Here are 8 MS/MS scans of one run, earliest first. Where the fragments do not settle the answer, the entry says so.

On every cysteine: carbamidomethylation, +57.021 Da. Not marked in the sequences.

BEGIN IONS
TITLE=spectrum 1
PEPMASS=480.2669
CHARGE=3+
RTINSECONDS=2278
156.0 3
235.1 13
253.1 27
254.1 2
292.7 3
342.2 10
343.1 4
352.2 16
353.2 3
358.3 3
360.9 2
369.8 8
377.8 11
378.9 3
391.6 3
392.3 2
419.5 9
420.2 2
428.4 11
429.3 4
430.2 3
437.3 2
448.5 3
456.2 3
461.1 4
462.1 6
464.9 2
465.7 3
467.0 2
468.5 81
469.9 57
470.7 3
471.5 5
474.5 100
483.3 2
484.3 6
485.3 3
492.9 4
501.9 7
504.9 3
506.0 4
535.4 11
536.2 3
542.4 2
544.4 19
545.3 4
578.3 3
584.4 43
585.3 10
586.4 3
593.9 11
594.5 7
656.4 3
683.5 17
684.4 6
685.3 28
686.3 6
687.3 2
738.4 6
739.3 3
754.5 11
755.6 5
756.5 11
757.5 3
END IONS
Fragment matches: nothing assigned
Rank 1: unknown

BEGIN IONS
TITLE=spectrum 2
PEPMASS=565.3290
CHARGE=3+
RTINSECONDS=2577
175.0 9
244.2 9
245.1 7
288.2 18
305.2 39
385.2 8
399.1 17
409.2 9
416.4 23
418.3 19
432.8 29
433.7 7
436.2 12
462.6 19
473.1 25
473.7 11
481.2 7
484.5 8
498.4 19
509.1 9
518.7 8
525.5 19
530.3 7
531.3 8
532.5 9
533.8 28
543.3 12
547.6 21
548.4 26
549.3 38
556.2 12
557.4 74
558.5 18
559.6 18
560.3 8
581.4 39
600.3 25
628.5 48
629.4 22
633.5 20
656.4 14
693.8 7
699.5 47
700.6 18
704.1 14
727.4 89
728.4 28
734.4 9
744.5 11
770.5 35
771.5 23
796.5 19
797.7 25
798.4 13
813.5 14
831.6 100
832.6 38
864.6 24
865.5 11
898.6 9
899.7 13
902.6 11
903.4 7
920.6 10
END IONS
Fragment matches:
| m/z | ion |
|---|---|
| 175.0 | y1 +R |
| 288.2 | y2 +L |
| 557.4 | y5 +GVL |
| 628.5 | y6 +A |
| 699.5 | y7 +A |
| 770.5 | y8 +A |
| 898.6 | y9 +Q |
| 600.3 | b5 |
| 796.5 | b7 +PV |
| 498.4 | b9(2+) +QA |
| 533.8 | b10(2+) +A |
| 704.1 | b14(2+) |
| 560.3 | b11-H2O(2+) |
| 559.6 | prec-H2O(3+) |
| 558.5 | y5+i |
| 629.4 | y6+i |
| 700.6 | y7+i |
Rank 1: ARKEDPVQAAAGVLLR [very strong]

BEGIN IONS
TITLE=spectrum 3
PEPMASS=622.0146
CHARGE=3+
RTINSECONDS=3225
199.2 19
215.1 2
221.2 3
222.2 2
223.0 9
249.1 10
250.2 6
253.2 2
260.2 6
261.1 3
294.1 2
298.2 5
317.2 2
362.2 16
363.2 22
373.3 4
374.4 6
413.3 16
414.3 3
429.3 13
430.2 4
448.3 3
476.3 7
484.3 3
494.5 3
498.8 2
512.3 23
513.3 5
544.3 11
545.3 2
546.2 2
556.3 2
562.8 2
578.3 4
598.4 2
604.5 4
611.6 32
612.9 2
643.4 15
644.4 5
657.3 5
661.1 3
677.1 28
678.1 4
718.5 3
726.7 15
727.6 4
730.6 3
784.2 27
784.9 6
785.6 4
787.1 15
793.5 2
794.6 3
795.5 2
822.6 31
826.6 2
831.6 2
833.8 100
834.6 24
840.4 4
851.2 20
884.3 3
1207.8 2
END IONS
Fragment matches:
| m/z | ion |
|---|---|
| 429.3 | y4 |
| 215.1 | y4(2+) |
| 544.3 | y5 +D |
| 657.3 | y6 +L |
| 498.8 | y9(2+) +PEI |
| 562.8 | y10(2+) +K |
| 611.6 | y11(2+) +P |
| 677.1 | y12(2+) +M |
| 726.7 | y13(2+) +V |
| 784.2 | y14(2+) +D |
| 833.8 | y15(2+) +V |
| 199.2 | b2 +VV |
| 298.2 | b3 +V |
| 413.3 | b4 +D |
| 512.3 | b5 +V |
| 643.4 | b6 +M |
| 1207.8 | b11 |
| 604.5 | b11(2+) |
| 661.1 | b12(2+) +L |
| 718.5 | b13(2+) +D |
| 414.3 | b4+i |
| 430.2 | y4+i |
| 513.3 | b5+i |
| 545.3 | y5+i |
| 644.4 | b6+i |
Rank 1: VVVDVMPKPEILDPQGK [very strong]

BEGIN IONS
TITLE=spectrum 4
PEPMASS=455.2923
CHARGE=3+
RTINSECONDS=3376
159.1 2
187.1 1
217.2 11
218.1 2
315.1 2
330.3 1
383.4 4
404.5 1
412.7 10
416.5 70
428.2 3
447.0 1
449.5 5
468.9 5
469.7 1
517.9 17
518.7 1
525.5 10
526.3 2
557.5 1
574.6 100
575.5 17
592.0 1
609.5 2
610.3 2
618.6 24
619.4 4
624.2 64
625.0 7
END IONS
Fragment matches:
| m/z | ion |
|---|---|
| 217.2 | y2 +VV |
| 517.9 | b9(2+) |
| 574.6 | b10(2+) +I |
| 383.4 | b10(3+) |
| 624.2 | b11(2+) +V |
| 416.5 | b11(3+) |
| 468.9 | y9-H2O(2+) |
| 449.5 | prec-H2O(3+) |
Rank 1: RRPMIVPAIIVV [strong]

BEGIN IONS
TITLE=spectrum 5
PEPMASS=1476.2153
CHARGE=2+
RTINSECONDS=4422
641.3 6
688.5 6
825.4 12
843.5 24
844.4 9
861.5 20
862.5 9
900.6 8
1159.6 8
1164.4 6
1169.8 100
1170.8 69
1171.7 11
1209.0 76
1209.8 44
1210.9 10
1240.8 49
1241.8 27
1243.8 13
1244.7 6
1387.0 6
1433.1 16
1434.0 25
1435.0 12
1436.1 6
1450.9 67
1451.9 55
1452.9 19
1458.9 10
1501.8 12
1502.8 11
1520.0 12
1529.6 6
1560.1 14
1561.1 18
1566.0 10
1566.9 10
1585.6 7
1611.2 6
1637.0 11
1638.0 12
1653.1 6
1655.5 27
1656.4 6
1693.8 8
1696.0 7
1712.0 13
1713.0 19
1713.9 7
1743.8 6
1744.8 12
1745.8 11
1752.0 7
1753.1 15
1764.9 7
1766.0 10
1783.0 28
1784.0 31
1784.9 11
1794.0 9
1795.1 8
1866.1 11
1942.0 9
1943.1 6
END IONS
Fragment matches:
| m/z | ion |
|---|---|
| 688.5 | y6 |
| 900.6 | y8 +VL |
| 1169.8 | y11 +PGD |
| 1240.8 | y12 +A |
| 1450.9 | y14 +PI |
| 1566.0 | y15 +D |
| 1637.0 | y16 +A |
| 1752.0 | y17 +D |
| 861.5 | b9 |
| 1501.8 | b15 |
| 1712.0 | b17 +PI |
| 1783.0 | b18 +A |
| 1434.0 | y14-NH3 |
| 843.5 | b9-H2O |
| 1693.8 | b17-H2O |
| 1764.9 | b18-H2O |
| 844.4 | b9-H2O+i |
| 862.5 | b9+i |
| 1170.8 | y11+i |
| 1241.8 | y12+i |
| 1435.0 | y14-NH3+i |
| 1451.9 | y14+i |
| 1502.8 | b15+i |
| 1566.9 | y15+i |
| 1638.0 | y16+i |
| 1784.0 | b18+i |
Rank 1: AEAGACTTVPELDADPIAPGDVLELGDVR [strong]

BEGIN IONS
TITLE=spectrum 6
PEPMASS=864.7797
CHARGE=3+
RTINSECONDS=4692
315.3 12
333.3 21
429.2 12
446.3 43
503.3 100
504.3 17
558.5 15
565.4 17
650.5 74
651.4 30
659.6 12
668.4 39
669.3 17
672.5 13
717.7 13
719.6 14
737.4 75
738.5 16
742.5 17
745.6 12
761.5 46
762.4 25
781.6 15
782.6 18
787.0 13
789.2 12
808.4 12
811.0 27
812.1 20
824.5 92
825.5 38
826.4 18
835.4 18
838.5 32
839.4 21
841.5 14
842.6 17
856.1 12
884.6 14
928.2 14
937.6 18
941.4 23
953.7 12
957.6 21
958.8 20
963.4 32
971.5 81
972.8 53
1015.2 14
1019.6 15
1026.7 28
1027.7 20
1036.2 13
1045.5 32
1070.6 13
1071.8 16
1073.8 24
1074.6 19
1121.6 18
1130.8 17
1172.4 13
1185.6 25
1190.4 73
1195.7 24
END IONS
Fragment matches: nothing assigned
Rank 1: unassigned

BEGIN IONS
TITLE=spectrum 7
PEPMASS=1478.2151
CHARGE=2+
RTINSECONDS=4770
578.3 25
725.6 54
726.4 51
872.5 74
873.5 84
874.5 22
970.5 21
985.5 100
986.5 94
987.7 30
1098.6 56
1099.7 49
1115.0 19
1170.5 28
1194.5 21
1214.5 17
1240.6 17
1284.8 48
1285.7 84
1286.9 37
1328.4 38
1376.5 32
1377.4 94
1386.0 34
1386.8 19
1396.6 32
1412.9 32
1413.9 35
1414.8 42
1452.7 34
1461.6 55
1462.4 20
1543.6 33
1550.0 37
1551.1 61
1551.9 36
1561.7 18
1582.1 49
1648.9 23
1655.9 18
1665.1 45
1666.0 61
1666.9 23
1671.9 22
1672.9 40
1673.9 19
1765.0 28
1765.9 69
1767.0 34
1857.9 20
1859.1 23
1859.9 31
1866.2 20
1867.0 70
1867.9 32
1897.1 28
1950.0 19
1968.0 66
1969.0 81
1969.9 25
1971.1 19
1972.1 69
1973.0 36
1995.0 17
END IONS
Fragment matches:
| m/z | ion |
|---|---|
| 578.3 | y5 |
| 725.6 | y6 +F |
| 872.5 | y7 +F |
| 985.5 | y8 +L |
| 1098.6 | y9 +I |
| 1284.8 | y10 +W |
| 1412.9 | y11 +Q |
| 1765.0 | y14 +TNH |
| 1543.6 | b14 |
| 1671.9 | b15 +Q |
| 1857.9 | b16 +W |
| 1950.0 | y16-NH3 |
| 1099.7 | y9+i |
| 1413.9 | y11+i |
| 1859.1 | b16+i |
Rank 1: ADDEVAQLFTTTNHQWILFFTNMGR [strong]

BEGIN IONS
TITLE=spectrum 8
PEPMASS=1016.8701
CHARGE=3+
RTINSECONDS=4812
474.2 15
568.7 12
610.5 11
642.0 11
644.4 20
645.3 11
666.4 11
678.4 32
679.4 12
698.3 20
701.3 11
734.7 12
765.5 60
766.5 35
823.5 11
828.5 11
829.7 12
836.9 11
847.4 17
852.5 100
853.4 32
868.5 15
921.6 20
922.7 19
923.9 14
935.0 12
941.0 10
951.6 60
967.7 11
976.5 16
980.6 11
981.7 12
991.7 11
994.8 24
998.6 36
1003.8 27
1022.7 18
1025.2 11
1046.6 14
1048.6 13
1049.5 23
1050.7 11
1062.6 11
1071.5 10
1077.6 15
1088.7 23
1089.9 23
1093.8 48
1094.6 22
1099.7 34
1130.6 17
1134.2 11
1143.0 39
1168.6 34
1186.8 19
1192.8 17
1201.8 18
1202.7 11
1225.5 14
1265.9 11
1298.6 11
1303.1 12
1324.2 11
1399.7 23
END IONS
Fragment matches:
| m/z | ion |
|---|---|
| 678.4 | y5 |
| 765.5 | y6 +S |
| 852.5 | y7 +S |
| 951.6 | y8 +V |
| 1022.7 | y9 +A |
| 1093.8 | y10 +A |
| 1192.8 | y11 +V |
| 1088.7 | b9 |
| 1049.5 | b20(2+) |
| 1143.0 | b22(2+) +VS |
| 1168.6 | b10-NH3 |
| 679.4 | y5+i |
| 766.5 | y6+i |
| 853.4 | y7+i |
| 1094.6 | y10+i |
Rank 1: WRDFSGLLIPEGSLVDAVAAVSSFQLDR [strong]

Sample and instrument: Material from Cutibacterium granulosum DSM 20700 was analysed. Enzymatic digestion was performed using trypsin. Spectra were recorded on Orbitrap Fusion Lumos using CID fragmentation. MS2 resolution: low (0.5 m/z tolerance).